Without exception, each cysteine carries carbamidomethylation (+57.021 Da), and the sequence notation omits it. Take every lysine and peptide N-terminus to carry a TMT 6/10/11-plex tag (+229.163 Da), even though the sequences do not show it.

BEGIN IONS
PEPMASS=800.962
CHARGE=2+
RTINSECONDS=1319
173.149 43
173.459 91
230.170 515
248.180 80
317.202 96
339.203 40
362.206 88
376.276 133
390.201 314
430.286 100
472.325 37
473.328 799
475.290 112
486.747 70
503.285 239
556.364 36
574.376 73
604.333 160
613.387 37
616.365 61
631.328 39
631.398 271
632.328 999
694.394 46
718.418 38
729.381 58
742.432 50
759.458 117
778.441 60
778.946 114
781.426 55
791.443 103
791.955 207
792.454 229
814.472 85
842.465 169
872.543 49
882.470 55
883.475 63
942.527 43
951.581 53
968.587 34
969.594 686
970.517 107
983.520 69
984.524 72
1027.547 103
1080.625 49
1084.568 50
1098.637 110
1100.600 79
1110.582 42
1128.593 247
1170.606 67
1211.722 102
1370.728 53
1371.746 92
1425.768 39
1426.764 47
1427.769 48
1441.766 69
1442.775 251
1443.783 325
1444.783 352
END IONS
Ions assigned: 376.276: y1 +K; 473.328: y2 +P; 574.376: y3 +T; 631.398: y4 +G; 759.458: y5 +Q; 872.543: y6 +L; 969.594: y7 +P; 1098.637: y8 +E; 1211.722: y9 +L; 390.201: b1 +C; 503.285: b2 +L; 632.328: b3 +E; 729.381: b4 +P; 842.465: b5 +L; 970.517: b6 +Q; 1027.547: b7 +G; 1128.593: b8 +T; 556.364: y3-H2O; 613.387: y4-H2O; 742.432: y5-NH3; 951.581: y7-H2O; 1080.625: y8-H2O; 1110.582: b8-H2O; 362.206: a1; 475.290: a2; 604.333: a3; 814.472: a5; 942.527: a6; 1100.600: a8; 791.955: prec-H2O++; 792.454: prec-NH3++; 339.203: internal PLQ; 230.170: tag ion
Assignment: CLEPLQGTPK
Estimated probability: 99%
Modifications: only the fixed ones | Chemical formula: C65[13C]8H123N15[15N]2O20S | Bond coverage: 9 of 9 | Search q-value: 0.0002 | Residues whose order the peaks leave open: none

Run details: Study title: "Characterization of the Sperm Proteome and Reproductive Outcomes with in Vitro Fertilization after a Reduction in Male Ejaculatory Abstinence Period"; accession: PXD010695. In terms of species, the sample is from Homo sapiens. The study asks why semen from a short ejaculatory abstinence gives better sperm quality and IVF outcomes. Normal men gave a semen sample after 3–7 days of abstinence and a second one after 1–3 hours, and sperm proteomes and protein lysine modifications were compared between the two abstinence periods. Recorded for this sample: material: sperm from semen; clinical group: normal. Digestion of the proteins employed trypsin. MS2 spectra: HCD, acquired on Orbitrap Fusion.